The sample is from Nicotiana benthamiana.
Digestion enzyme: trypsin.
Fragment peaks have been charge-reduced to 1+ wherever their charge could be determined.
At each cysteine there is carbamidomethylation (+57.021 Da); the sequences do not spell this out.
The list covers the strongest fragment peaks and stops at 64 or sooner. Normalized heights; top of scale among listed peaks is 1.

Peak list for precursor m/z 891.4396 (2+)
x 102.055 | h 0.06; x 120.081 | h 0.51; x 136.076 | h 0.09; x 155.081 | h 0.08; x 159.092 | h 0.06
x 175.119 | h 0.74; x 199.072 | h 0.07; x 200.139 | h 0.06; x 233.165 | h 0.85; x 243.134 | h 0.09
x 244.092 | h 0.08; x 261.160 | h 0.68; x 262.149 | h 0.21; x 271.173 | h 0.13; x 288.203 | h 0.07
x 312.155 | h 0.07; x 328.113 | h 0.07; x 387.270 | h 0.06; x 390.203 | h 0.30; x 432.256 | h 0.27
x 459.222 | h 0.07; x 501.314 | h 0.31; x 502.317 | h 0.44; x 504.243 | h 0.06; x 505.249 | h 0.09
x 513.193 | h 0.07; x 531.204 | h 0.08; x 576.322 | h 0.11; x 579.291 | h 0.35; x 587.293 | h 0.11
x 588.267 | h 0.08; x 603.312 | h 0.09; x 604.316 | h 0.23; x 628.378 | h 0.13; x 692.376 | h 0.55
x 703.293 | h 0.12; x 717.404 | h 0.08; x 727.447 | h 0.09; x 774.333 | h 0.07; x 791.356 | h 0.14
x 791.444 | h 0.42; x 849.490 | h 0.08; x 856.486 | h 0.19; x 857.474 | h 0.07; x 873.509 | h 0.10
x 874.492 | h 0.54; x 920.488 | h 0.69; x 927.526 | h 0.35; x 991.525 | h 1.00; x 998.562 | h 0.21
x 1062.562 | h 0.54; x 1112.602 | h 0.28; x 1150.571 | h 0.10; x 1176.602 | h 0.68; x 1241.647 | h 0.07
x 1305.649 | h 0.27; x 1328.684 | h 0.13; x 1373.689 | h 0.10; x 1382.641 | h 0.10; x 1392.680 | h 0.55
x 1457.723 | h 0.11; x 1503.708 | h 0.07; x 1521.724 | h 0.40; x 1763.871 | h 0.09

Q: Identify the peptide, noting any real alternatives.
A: FLESENAAEVLM[Oxidation]GISR
Match confidence: near certain, 99%

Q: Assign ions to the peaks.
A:
m/z 102.055: immonium E
m/z 120.081: immonium F
m/z 175.119: y1
m/z 233.165: a2
m/z 243.134: int LE
m/z 244.092: int EN
m/z 261.160: b2
m/z 262.149: y2
m/z 390.203: b3
m/z 432.256: y4
m/z 459.222: b4-H2O
m/z 579.291: y5
m/z 588.267: b5-H2O
m/z 628.378: y6-CH4SO
m/z 692.376: y6
m/z 703.293: b6-NH3
m/z 727.447: y7-CH4SO
m/z 774.333: b7-NH3
m/z 791.356: b7
m/z 791.444: y7
m/z 856.486: y8-CH4SO
m/z 920.488: y8
m/z 927.526: y9-CH4SO
m/z 991.525: y9
m/z 998.562: y10-CH4SO
m/z 1062.562: y10
m/z 1112.602: y11-CH4SO
m/z 1176.602: y11
m/z 1241.647: y12-CH4SO
m/z 1305.649: y12
m/z 1328.684: y13-CH4SO
m/z 1392.680: y13
m/z 1457.723: y14-CH4SO
m/z 1503.708: b14-NH3
m/z 1521.724: y14

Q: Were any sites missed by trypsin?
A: No missed sites.

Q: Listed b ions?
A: b2, b3 and b7.

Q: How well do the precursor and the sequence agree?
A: -1.1 ppm, based on a calculated m/z of 891.4406.